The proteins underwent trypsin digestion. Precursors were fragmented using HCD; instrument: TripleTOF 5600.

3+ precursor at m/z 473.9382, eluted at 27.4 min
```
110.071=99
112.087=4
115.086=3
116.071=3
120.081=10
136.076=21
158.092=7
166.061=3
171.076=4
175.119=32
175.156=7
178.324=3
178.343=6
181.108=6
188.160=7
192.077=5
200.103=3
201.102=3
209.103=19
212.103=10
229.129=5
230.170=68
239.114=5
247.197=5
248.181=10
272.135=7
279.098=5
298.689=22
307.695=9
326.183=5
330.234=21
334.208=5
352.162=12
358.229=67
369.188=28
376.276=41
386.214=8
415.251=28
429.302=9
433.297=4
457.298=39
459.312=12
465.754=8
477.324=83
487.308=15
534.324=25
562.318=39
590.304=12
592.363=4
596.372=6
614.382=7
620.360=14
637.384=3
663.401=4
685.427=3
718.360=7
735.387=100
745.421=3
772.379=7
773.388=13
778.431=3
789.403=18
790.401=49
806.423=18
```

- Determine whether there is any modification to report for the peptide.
  Yes, a TMT 6/10/11-plex tag on the N-terminus and a TMT 6/10/11-plex tag on K8.

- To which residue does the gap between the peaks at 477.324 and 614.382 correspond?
  The spacing of 137.058 matches histidine (H), whose residue mass is 137.059.

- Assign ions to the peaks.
  376.28 [y1], 477.32 [y2], 614.38 [y3], 307.70 [y3(2+)], 358.23 [b1], 457.30 [b2], 620.36 [b3], 735.39 [b4], 806.42 [b5], 459.31 [y2-H2O], 596.37 [y3-H2O], 298.69 [y3-H2O(2+)], 334.21 [y4-H2O(2+)], 718.36 [b4-NH3], 789.40 [b5-NH3], 330.23 [a1], 429.30 [a2], 592.36 [a3], 778.43 [a5], 181.11 [AH-CO internal], 209.10 [AH internal], 239.11 [HT internal], 279.10 [YD internal], 110.07 [imm. H], 136.08 [imm. Y], 230.17 [whole tag]

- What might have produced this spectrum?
  (+229.16)-QVYDAHTK(+229.16)
Reliability: almost certain, 99%